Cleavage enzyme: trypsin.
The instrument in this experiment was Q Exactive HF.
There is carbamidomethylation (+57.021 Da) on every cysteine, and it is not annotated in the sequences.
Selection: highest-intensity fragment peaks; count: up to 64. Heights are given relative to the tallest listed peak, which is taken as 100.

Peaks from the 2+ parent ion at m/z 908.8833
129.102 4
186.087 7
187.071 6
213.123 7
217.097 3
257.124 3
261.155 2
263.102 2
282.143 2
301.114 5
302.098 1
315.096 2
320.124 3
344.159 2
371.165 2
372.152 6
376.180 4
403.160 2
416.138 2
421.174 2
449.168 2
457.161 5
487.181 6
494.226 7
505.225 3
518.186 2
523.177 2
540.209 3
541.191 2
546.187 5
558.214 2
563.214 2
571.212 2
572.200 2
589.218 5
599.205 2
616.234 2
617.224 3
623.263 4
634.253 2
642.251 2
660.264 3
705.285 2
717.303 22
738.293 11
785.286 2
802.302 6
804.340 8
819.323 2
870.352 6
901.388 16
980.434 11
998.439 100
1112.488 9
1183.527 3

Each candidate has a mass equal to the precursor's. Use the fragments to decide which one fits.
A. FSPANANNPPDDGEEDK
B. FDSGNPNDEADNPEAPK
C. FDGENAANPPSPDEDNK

It's C: FDGENAANPPSPDEDNK. Ion matches (b and y): 0 for A, 1 for B and 16 for C.

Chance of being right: 0.99
Annotated peaks: y9 at 998.439, y6 at 717.303, y8 at 901.388, y9-H2O at 980.434, y10 at 1112.488, y7 at 804.340, int(PPSPD) at 494.226, int(NA) at 186.087, int(GENA) at 372.152, int(GE) at 187.071, b8-NH3 at 802.302, int(GEN) at 301.114, b5-NH3 at 546.187, y3 at 376.180, int(PPSPDE) at 623.263, y1-H2O at 129.102, y11 at 1183.527, b3 at 320.124, b6-NH3 at 617.224, y4 at 505.225, int(NAA) at 257.124, y2 at 261.155, a4 at 421.174, b7 at 705.285, b6 at 634.253, b4 at 449.168, b8 at 819.323, b5 at 563.214, b2 at 263.102, b6-H2O at 616.234, int(NAAN) at 371.165, int(PPS) at 282.143, int(DGE) at 302.098